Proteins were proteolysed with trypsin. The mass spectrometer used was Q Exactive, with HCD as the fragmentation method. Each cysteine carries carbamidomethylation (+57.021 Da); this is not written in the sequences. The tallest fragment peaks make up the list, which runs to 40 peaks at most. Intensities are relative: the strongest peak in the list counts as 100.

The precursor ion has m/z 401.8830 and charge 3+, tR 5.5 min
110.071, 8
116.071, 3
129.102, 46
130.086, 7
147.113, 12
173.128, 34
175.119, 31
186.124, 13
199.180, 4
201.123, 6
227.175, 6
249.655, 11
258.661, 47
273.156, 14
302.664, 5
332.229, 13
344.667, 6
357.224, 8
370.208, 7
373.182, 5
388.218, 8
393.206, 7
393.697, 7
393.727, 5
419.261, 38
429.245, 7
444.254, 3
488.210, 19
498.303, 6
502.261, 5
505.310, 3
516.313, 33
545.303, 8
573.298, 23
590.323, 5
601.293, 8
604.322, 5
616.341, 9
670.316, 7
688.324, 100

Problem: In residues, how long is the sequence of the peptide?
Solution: 11 residues long.

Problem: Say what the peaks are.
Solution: 147.113 [y1+] | 332.229 [y3+] | 419.261 [y4+] | 516.313 [y5+] | 258.661 [y5++] | 502.261 [y9++] | 201.123 [b2+] | 357.224 [b3+] | 444.254 [b4+] | 573.298 [b5+] | 688.324 [b6+] | 344.667 [b6++] | 129.102 [y1-H2O+] | 130.086 [y1-NH3+] | 498.303 [y5-H2O+] | 249.655 [y5-H2O++] | 670.316 [b6-H2O+] | 173.128 [a2+] | 545.303 [a5+] | 186.124 [GK internal] | 273.156 [SGK internal] | 370.208 [PSGK internal] | 373.182 [RSE internal] | 488.210 [RSED internal]

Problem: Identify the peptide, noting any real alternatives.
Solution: SLRSEDPSGKK
Match probability: 99%
Close rivals: -

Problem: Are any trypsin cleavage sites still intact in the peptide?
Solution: The missed-cleavage count is 2, with no cut after R3 and K10.